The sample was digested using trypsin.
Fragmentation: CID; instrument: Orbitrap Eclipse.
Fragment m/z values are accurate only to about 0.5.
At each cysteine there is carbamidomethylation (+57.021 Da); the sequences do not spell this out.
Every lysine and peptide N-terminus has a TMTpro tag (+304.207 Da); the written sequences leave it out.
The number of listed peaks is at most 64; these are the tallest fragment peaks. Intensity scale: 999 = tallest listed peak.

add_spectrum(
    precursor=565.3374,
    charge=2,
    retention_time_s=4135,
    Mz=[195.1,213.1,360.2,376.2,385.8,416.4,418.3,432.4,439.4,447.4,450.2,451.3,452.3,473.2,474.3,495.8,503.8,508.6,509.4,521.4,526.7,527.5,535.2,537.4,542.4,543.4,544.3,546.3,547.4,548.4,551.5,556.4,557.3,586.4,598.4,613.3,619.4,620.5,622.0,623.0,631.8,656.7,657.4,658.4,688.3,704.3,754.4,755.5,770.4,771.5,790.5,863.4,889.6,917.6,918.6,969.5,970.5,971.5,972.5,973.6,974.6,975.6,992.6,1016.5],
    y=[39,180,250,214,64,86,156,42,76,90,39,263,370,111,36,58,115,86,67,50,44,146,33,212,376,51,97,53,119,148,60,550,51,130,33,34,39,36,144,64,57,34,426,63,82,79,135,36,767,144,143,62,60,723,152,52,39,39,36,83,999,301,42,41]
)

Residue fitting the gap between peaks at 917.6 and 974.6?
Gap 57.0: glycine (G), residue mass 57.0.

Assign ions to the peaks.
{"213.1": "y2+ +GH", "360.2": "y3+ +F", "544.3": "y5+ +AL", "754.4": "y7+ +PL", "376.2": "b1+ +A", "586.4": "b3+ +PL", "770.4": "b5+ +AL", "917.6": "b6+ +F", "974.6": "b7+ +G", "195.1": "y2-H2O+", "889.6": "a6+", "473.2": "y4+ or b2+", "657.4": "y6+ or b4+", "556.4": "prec-H2O++", "755.5": "y7+ 13C", "771.5": "b5+ 13C", "918.6": "b6+ 13C", "975.6": "b7+ 13C"}

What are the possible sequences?
APLALFGH (99%)

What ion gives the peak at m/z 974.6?
m/z 974.6 is assigned as b7+, that is, the first 7 residues (APLALFG), charge 1+.

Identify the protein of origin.
Microtubule-associated protein 2 (MAP2, P11137), residues 221 to 228.

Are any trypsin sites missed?
Zero.

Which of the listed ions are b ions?
b1, b3, b5, b6 and b7.